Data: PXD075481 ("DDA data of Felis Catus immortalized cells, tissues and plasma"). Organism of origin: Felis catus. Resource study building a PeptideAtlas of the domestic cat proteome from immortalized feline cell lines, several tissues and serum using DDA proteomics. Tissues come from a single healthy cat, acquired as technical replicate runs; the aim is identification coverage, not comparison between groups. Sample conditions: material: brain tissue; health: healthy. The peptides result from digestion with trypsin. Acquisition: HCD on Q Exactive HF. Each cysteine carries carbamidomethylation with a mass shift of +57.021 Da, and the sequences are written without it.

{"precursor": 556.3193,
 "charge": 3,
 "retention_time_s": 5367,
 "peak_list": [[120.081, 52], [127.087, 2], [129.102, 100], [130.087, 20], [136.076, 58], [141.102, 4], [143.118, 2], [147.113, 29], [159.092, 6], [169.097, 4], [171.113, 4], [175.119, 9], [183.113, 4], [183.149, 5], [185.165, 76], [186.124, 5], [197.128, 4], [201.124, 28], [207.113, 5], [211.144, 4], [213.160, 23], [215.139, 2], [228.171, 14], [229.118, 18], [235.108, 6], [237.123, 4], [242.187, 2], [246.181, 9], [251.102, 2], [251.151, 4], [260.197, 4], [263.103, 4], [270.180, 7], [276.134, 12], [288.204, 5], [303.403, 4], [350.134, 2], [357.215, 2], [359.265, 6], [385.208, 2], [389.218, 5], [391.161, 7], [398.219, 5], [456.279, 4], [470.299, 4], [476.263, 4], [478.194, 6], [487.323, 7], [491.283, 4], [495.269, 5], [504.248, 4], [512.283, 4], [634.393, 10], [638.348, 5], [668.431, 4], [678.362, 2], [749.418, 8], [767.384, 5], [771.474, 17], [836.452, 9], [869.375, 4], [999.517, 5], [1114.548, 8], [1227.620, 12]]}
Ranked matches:
#1 VIVKLDYSDFQIVK [confident]
Mods: none | Mass error: +1.1 ppm | Explained intensity: 80% | Bonds covered: 12 of 13 | Source protein: Acylphosphatase (A0ABI7YCE7) | Residues: 105-118 | Protein's organism: Felis catus | Observed mass: 1665.936 Da
Fragment matches:
- 120.08: immonium F
- 129.10: y1-H2O+
- 130.09: y1-NH3+
- 136.08: immonium Y
- 147.11: y1+
- 185.17: a2+
- 201.12: int LD-CO
- 213.16: b2+
- 228.17: y2-H2O+
- 229.12: int LD
- 235.11: int DF-CO
- 242.19: int KL
- 246.18: y2+
- 251.10: int YS
- 263.10: int DF
- 276.13: int FQ
- 350.13: int SDF
- 357.22: int KLD
- 359.27: y3+
- 389.22: int FQI
- 391.16: int DFQ
- 456.28: int VKLD
- 470.30: y4-NH3+
- 478.19: int SDFQ
- 487.32: y4+
- 504.25: int DFQI
- 634.39: y5+
- 668.43: b6+
- 678.36: y11++
- 749.42: y6+
- 836.45: y7+
- 999.52: y8+
- 1114.55: y9+
- 1227.62: y10+